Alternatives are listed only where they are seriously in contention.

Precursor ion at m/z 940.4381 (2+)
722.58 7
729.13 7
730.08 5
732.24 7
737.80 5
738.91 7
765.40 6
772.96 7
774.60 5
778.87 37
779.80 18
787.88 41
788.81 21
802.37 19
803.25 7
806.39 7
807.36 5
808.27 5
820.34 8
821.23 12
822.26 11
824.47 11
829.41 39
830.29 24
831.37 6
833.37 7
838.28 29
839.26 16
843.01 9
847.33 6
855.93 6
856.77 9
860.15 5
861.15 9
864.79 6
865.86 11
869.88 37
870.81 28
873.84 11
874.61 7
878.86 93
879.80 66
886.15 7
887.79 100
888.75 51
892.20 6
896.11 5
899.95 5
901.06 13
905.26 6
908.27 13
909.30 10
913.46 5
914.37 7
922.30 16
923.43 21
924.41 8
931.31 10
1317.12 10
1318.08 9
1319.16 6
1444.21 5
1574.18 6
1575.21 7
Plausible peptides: {"IYC(+57.02)SPHQGAGM(+15.99)VGTVTVS": "90%"}
Elemental formula: C79H126N22O27S2
Calculated mass: 1878.8604 Da
Precursor error: +0.7 ppm
Matched intensity: 18%
Cleavages seen: 4 of 17
Neutral mass: 1878.862 Da
Order not shown by the fragments: I1-Y2, S4-V15, T16-V17
Identified fragments: 722.58 y15 2+; 787.88 b15 2+; 802.37 y16 2+; 887.79 b17 2+; 931.31 parent-H2O 2+

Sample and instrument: The proteins had been digested by trypsin. Fragmentation method: CID. Fragments were measured at unit resolution, so match them within 0.5 m/z.